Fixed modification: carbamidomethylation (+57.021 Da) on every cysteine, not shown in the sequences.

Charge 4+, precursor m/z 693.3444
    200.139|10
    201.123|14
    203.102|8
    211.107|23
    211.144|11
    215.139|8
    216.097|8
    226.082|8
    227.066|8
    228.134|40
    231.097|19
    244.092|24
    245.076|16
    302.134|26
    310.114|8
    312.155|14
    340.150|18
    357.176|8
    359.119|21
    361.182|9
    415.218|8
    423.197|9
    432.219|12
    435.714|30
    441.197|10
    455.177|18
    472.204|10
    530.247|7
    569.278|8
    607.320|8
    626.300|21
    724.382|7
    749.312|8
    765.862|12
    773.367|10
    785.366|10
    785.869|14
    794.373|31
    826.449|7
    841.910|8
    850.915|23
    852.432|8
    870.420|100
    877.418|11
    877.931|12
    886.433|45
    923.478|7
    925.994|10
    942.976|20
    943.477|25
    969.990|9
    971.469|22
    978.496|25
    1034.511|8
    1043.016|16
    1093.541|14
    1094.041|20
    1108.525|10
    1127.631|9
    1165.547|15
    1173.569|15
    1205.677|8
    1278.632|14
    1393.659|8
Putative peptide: LNEDLTEAIALGHDLGHTPFGHAGER
Estimated confidence: very high
PTMs: none | Precursor mass error: +0.5 ppm | Intensity explained: 78% | Bonds covered: 21 of 25 | Observed mass: 2769.348 Da | Order not fixed by the main ion series: L1-N2, I9-A10, G24-R26
Fragment ions: {"361.18": "y3", "432.22": "y4", "569.28": "y5", "626.30": "y6", "773.37": "y7", "870.42": "y8", "435.71": "y8++", "971.47": "y9", "1108.53": "y10", "1165.55": "y11", "1278.63": "y12", "1393.66": "y13", "765.86": "y14++", "794.37": "y15++", "850.92": "y16++", "942.98": "y18++", "978.50": "y19++", "1043.02": "y20++", "1093.54": "y21++", "228.13": "b2", "357.18": "b3", "472.20": "b4", "785.37": "y15-H2O++", "841.91": "y16-H2O++", "1034.51": "y20-NH3++", "211.11": "b2-NH3", "340.15": "b3-NH3", "455.18": "b4-NH3", "200.14": "a2", "203.10": "int TE-CO", "215.14": "int LT", "216.10": "int NE-CO", "226.08": "int NE-H2O", "227.07": "int ED-H2O", "231.10": "int TE", "244.09": "int NE", "245.08": "int ED", "302.13": "int TEA", "310.11": "int GHD", "359.12": "int NED", "415.22": "int LTEA", "423.20": "int LGHD", "785.87": "y15-H2O++ isotope", "943.48": "y18++ isotope", "1094.04": "y21++ isotope"}

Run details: A cellulose-degrading, methane-producing microbial consortium (SEM1b) enriched from a biogas reactor was grown on spruce cellulose and sampled over its life cycle at eight time points in triplicate flasks. Metaproteomics, with metatranscriptomics and metabolomics, was used to estimate absolute protein and RNA levels and protein-to-RNA ratios per population over time. Conditions of this sample: organism: SEM1b microbial consortium (Ruminiclostridium thermocellum, Coprothermobacter proteolyticus, Methanothermobacter thermautotrophicus and others); material: cells from culture; medium: spruce cellulose medium; time: 13 h. The digesting enzyme was trypsin. Tandem mass spectra were obtained on Q Exactive by means of HCD fragmentation.